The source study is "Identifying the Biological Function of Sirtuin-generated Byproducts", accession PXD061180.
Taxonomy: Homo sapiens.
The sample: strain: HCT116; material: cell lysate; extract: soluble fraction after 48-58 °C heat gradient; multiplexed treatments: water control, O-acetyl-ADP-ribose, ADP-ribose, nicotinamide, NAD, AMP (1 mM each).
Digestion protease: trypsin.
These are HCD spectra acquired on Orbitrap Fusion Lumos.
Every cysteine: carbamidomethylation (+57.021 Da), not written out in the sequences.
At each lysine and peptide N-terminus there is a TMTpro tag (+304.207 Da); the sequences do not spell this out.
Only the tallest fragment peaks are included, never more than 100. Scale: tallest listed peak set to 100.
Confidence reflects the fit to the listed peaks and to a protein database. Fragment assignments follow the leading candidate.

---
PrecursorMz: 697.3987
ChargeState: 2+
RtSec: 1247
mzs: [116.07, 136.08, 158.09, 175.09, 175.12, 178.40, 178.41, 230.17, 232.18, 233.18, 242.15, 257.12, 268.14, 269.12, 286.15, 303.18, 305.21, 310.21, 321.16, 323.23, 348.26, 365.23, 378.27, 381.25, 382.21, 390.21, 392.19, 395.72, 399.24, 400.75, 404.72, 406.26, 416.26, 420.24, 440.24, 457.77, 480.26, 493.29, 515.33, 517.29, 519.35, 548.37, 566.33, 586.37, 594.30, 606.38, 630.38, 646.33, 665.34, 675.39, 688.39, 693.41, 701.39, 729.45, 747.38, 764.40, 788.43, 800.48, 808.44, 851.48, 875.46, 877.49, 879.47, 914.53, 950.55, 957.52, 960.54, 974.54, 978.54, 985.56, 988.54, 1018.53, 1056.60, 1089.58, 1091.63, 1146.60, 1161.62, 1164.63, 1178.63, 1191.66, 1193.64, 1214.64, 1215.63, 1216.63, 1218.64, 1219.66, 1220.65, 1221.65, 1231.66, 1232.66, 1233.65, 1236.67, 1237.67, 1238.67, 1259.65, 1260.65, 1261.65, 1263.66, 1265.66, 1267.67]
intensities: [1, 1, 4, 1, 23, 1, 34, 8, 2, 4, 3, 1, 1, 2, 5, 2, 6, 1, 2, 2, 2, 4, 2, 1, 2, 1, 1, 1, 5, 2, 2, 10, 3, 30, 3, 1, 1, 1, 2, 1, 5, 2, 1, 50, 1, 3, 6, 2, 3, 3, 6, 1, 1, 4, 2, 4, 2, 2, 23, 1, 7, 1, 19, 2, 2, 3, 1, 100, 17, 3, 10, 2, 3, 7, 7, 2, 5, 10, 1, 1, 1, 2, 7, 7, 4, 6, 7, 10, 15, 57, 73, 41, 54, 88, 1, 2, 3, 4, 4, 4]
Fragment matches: 158.09 = y_1-17, 175.12 = y_1, 286.15 = y_2-17, 303.18 = y_2, 305.21 = whole tag, 378.27 = a_1, 399.24 = y_3-17, 406.26 = b_1, 416.26 = y_3, 515.33 = y_4, 519.35 = b_2, 586.37 = y_5, 606.38 = b_3, 688.39 = parent-18^2+, 693.41 = b_4, 701.39 = y_6, 788.43 = y_7, 808.44 = b_5, 851.48 = a_6, 875.46 = y_8, 879.47 = b_6, 950.55 = a_7, 960.54 = b_7-18, 978.54 = b_7, 988.54 = y_9, 1091.63 = b_8
Likeliest peptide: TISSDAVLQR - high, 90%
Elemental formula: C53[13C]7H105N15[15N]2O20; Calculated monoisotopic mass: 1392.7897 Da; Bonds covered: 9 of 9; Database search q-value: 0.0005; Source protein: LLGL scribble cell polarity complex component 2 (LLGL2, Q6P1M3); Organism: Homo sapiens; Stretches of unproven order: none